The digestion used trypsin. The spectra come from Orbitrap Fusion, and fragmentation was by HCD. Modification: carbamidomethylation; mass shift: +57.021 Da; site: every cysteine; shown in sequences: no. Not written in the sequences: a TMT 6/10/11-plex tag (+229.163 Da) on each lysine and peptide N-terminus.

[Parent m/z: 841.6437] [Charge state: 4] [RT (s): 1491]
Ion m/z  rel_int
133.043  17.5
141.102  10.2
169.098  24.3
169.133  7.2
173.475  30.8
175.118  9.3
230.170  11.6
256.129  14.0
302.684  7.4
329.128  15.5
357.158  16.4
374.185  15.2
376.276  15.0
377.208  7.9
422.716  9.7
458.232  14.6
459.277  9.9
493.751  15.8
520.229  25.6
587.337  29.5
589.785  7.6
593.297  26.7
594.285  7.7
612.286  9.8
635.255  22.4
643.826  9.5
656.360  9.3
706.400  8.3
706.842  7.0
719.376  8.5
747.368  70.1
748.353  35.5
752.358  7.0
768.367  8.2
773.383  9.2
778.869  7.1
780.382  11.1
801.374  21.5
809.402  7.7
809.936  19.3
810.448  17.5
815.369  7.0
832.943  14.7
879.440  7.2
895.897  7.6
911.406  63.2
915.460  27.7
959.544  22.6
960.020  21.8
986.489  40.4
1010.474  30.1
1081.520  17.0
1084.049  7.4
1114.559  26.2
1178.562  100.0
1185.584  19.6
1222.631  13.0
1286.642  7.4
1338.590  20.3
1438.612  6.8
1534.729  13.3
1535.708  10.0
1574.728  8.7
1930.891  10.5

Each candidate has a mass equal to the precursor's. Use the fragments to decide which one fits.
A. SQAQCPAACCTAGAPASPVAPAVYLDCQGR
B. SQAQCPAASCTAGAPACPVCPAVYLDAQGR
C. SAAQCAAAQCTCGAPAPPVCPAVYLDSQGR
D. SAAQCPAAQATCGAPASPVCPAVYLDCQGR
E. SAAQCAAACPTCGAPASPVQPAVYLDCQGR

Option D. How many b and y ions does each candidate match? 9 for A, 1 for B, 4 for C, 20 for D and 13 for E.

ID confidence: firm
Fragment ions: y10 at 1178.56, b5 at 747.37, y7 at 911.41, b8 at 986.49, y6 at 748.35, y8 at 1010.47, b4 at 587.34, b7 at 915.46, b9 at 1114.56, y4 at 520.23, int(PA) at 169.10, y5 at 635.26, y11 at 1338.59, b10 at 1185.58, Imm-C(cam) at 133.04, y9 at 1081.52, int(PVC) at 357.16, int(CPA) at 329.13, int(PAS) at 256.13, y13 at 1534.73, cleaved tag at 230.17, int(PA-CO) at 141.10, b3 at 459.28, int(PASPVC) at 612.29, y1 at 175.12, b14 at 1574.73, a5 at 719.38, y10(2+) at 589.79, b11 at 1286.64